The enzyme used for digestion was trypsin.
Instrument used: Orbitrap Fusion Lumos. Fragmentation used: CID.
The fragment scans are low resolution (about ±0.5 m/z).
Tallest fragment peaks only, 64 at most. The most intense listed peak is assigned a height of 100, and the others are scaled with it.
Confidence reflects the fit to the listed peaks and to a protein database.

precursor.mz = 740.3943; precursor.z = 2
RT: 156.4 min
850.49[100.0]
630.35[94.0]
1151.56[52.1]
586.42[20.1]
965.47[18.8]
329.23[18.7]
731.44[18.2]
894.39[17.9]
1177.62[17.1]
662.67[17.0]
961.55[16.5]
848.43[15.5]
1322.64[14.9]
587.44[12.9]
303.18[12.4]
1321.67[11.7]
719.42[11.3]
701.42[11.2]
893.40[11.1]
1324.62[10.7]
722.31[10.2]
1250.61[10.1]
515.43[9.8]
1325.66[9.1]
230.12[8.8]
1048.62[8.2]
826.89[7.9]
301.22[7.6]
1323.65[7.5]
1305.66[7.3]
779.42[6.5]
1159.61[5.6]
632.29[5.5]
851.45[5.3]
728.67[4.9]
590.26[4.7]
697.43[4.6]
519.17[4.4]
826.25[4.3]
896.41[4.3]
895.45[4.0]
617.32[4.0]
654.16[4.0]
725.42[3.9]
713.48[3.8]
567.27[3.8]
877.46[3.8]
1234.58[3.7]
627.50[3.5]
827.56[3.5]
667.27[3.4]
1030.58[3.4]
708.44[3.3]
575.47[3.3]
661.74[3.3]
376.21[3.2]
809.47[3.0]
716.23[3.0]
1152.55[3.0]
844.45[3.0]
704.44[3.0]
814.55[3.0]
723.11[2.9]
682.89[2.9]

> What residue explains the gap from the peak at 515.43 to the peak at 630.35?
The gap comes to 114.92. The residue that fits is aspartate (D), residue mass 115.03.

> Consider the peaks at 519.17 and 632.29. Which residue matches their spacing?
The spacing of 113.12 matches leucine or isoleucine (L/I), whose residue mass is 113.08.

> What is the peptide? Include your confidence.
(tmt)-VWDAFLSEGAR (0.99)

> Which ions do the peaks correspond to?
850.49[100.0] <y8>
630.35[94.0] <b3>
1151.56[52.1] <y10>
586.42[20.1] <unassigned>
965.47[18.8] <y9>
329.23[18.7] <b1>
731.44[18.2] <p-H2O++>
894.39[17.9] <unassigned>
1177.62[17.1] <b8>
662.67[17.0] <unassigned>
961.55[16.5] <b6>
848.43[15.5] <b5>
1322.64[14.9] <unassigned>
587.44[12.9] <unassigned>
303.18[12.4] <y3>
1321.67[11.7] <unassigned>
719.42[11.3] <unassigned>
701.42[11.2] <b4>
893.40[11.1] <unassigned>
1324.62[10.7] <unassigned>
722.31[10.2] <unassigned>
1250.61[10.1] <unassigned>
515.43[9.8] <b2>
1325.66[9.1] <unassigned>
230.12[8.8] <unassigned>
1048.62[8.2] <b7>
826.89[7.9] <unassigned>
301.22[7.6] <a1>
1323.65[7.5] <unassigned>
1305.66[7.3] <b10>
779.42[6.5] <y7>
1159.61[5.6] <b8-H2O>
632.29[5.5] <y6>
851.45[5.3] <y8 iso1>
728.67[4.9] <unassigned>
590.26[4.7] <unassigned>
697.43[4.6] <unassigned>
519.17[4.4] <y5>
826.25[4.3] <unassigned>
896.41[4.3] <unassigned>
895.45[4.0] <unassigned>
617.32[4.0] <unassigned>
654.16[4.0] <unassigned>
725.42[3.9] <unassigned>
713.48[3.8] <unassigned>
567.27[3.8] <unassigned>
877.46[3.8] <unassigned>
1234.58[3.7] <b9>
627.50[3.5] <unassigned>
827.56[3.5] <unassigned>
667.27[3.4] <unassigned>
1030.58[3.4] <b7-H2O>
708.44[3.3] <unassigned>
575.47[3.3] <unassigned>
661.74[3.3] <unassigned>
376.21[3.2] <unassigned>
809.47[3.0] <unassigned>
716.23[3.0] <unassigned>
1152.55[3.0] <y10 iso1>
844.45[3.0] <unassigned>
704.44[3.0] <unassigned>
814.55[3.0] <unassigned>
723.11[2.9] <unassigned>
682.89[2.9] <unassigned>

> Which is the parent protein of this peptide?
Carabin (TBC1D10C, Q8IV04), residues 272 to 282.